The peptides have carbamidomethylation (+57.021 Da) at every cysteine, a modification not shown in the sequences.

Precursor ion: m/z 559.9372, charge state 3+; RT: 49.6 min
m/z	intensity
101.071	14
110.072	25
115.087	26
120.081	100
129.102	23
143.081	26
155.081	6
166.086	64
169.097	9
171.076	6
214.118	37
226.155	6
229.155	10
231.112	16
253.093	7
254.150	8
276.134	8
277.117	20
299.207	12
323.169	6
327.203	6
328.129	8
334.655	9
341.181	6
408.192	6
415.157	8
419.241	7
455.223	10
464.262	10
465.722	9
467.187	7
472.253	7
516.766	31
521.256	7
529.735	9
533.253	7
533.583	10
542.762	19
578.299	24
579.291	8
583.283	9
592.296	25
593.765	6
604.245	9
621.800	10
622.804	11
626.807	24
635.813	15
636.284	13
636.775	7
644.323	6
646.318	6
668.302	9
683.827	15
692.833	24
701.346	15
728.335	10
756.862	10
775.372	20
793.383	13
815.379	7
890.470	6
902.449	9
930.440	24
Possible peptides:
1. AAAIHDVDHPGVSNQF - confident
Modified residues: none
Monoisotopic mass: 1676.7907 Da
Precursor error: -0.5 ppm
Bond coverage: 12 of 15
Neutral mass: 1676.790 Da
Annotated peaks: 101.071 imm. Q, 110.072 imm. H, 115.087 a2, 120.081 imm. F, 143.081 b2, 155.081 int PG, 166.086 y1, 214.118 b3, 253.093 int HD, 254.150 int PGV, 276.134 y2-H2O, 277.117 y2-NH3, 299.207 a4, 327.203 b4, 341.181 int PGVS, 455.223 int PGVSN, 464.262 b5, 465.722 b9++, 467.187 int HDVD, 542.762 b11++, 579.291 b6, 583.283 int PGVSNQ, 592.296 b12++, 626.807 b13-H2O++, 635.813 b13++, 683.827 b14-H2O++, 692.833 b14++, 756.862 b15++, 775.372 b8-H2O, 793.383 b8, 902.449 a9, 930.440 b9

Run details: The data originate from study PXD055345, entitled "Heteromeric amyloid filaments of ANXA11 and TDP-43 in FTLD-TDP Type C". Species sampled: Homo sapiens. Recorded for this sample: material: prefrontal cortex, sarkosyl-insoluble filament extract; clinical group: FTLD-TDP type C; extract: sarkosyl-insoluble, chymotrypsin digest; fraction: 2. The digesting enzyme was chymotrypsin. Instrument = Q Exactive Plus; fragmentation = HCD.